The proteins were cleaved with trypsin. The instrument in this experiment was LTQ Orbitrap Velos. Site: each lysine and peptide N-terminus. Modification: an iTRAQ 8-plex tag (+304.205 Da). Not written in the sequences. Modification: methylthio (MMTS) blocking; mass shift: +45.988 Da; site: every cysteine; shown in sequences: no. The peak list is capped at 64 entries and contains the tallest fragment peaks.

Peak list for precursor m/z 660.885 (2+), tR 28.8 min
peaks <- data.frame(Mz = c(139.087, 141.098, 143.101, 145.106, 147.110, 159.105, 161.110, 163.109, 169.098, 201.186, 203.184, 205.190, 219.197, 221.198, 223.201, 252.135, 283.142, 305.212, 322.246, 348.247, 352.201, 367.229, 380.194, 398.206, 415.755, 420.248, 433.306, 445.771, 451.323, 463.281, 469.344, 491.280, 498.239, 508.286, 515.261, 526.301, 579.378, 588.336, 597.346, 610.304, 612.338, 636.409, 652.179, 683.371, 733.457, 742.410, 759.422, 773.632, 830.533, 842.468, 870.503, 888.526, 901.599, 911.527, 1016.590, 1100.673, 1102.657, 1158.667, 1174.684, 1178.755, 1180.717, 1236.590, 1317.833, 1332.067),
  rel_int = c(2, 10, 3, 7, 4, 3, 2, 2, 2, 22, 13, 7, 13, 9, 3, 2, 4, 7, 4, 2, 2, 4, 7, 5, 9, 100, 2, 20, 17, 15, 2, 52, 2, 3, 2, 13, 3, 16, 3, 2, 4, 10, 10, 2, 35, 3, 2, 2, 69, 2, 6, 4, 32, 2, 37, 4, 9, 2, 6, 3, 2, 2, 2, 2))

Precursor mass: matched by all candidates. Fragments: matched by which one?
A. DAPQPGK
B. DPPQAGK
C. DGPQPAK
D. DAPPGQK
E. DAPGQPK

Candidate D, DAPPGQK.

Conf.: 0.99
Interpreted peaks: 169.098 (int. AP), 252.135 (int. PPG), 283.142 (int. PGQ), 305.212 (intact tag), 367.229 (y4++), 380.194 (int. PPGQ), 415.755 (y5++), 420.248 (b1), 433.306 (y1-H2O), 451.323 (y1), 463.281 (a2), 491.280 (b2), 579.378 (y2), 588.336 (b3), 636.409 (y3), 733.457 (y4), 742.410 (b5), 830.533 (y5)